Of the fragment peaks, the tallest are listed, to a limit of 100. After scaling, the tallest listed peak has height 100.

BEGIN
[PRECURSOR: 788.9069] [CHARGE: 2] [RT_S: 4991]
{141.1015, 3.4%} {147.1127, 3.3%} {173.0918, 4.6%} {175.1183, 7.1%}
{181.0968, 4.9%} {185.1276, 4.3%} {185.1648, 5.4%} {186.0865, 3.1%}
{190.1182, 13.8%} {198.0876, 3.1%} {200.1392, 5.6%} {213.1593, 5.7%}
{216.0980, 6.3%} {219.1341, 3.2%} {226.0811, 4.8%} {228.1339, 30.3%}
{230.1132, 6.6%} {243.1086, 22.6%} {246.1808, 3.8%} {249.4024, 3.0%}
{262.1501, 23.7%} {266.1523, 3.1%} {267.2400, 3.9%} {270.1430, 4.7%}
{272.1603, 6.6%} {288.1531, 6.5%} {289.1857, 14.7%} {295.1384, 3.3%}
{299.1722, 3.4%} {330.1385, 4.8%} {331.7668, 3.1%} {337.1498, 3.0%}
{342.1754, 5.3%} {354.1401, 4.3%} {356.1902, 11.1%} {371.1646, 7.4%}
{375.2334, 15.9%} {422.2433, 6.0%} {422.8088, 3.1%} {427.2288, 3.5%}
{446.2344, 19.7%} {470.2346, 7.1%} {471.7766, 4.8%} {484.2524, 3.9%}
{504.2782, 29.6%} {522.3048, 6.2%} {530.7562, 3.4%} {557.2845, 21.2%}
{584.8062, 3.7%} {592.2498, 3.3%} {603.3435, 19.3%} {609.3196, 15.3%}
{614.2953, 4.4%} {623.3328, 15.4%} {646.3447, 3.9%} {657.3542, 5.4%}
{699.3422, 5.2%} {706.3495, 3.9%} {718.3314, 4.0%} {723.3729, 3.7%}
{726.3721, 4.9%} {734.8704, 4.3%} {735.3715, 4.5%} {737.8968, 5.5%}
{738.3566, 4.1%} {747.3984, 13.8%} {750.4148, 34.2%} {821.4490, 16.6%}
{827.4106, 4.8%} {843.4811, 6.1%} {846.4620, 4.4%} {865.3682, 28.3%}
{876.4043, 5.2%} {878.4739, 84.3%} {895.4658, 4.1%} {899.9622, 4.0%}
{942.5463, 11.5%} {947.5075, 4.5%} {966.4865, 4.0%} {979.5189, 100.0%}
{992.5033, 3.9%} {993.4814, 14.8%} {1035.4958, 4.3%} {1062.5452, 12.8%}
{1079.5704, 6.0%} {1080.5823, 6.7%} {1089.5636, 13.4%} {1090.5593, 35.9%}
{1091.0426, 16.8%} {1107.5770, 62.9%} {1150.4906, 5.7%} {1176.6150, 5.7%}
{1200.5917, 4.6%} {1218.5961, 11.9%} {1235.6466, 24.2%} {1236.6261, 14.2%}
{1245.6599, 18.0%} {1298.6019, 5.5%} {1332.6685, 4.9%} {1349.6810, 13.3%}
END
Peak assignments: 175.1183: y1+ +R; 262.1501: y2+ +S; 375.2334: y3+ +I; 504.2782: y4+ +E; 603.3435: y5+ +V; 750.4148: y6+ +F; 821.4490: y7+ +A; 878.4739: y8+ +G; 979.5189: y9+ +T; 1107.5770: y10+ +Q; 1235.6466: y11+ +Q; 1349.6810: y12+ +N; 228.1339: b2+ +[Carbamyl]-AI; 342.1754: b3+ +N; 470.2346: b4+ +Q; 699.3422: b6+ +QT; 827.4106: b8+ +GA; 1089.5636: y10-H2O+; 1090.5593: y10-NH3+; 1218.5961: y11-NH3+; 609.3196: y11-H2O++; 1332.6685: y12-NH3+; 723.3729: y13-NH3++; 738.3566: b7-H2O+; 200.1392: a2+; 230.1132: int. QT; 243.1086: int. NQ; 356.1902: int. INQ; 371.1646: int. NQQ; 484.2524: int. INQQ
Proposed peptide: [Carbamyl]-AINQQTGAFVEISR (prob. 0.99)
Modified residues: carbamylation on the N-terminus | Chemical formula: C67H109N21O23 | Bonds covered: 12 of 13 | From protein: Far upstream element-binding protein 2 (KHSRP, Q92945) | Observed mass: 1575.799 Da | Order not shown by the fragments: A1-I2

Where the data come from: Source species: Homo sapiens. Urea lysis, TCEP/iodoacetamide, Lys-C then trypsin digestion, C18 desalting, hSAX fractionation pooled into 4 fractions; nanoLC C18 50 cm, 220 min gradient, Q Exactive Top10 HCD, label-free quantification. Proteolysis: trypsin. Note that fragmentation was by HCD.